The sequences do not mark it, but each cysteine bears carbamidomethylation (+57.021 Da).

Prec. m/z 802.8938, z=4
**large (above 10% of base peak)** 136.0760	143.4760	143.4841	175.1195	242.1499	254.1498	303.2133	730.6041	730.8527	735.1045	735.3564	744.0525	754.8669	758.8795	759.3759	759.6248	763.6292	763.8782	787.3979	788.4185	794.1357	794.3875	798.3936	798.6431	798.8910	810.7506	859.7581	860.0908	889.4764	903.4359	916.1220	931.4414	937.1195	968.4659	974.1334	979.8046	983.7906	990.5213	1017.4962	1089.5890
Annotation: 242.1499 internal LQ; 254.1498 b3-H2O; 303.2133 y2; 735.1045 y25(4+); 735.3564 y25(4+) isotope; 744.0525 y19(3+); 788.4185 y6; 798.3936 parent-H2O(4+); 798.6431 parent-NH3(4+); 798.8910 parent-NH3(4+) isotope; 810.7506 y21(3+); 859.7581 y22(3+); 860.0908 y22(3+) isotope; 889.4764 y7; 903.4359 y23(3+); 937.1195 y24(3+); 979.8046 y25(3+); 990.5213 y8; 1017.4962 y26(3+); 1089.5890 y9
Rank 1: GTLQTMM[+15.9949]AENIRDNTELNAVTTELQDRK
Conf.: possible, 45%
Also possible: GTLQTM[+15.9949]MAENIRDNTELNAVTTELQDRK, possible, 45%
Source protein: Chromosome condensation protein dpy-27 (dpy-27, P48996); Location: 534-561; Organism: Caenorhabditis elegans

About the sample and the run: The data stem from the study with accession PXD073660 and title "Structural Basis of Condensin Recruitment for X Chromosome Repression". The sample originates from Caenorhabditis elegans. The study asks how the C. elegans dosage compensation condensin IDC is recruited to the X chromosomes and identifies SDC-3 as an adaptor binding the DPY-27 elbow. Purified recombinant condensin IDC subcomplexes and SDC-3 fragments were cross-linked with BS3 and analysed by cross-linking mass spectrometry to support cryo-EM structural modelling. Sample conditions: treatment: BS3 cross-linking; dose: 0.5 mM BS3; extract: in-gel trypsin digest of cross-linked bands. The digestion used trypsin. The instrument used was Orbitrap Ascend.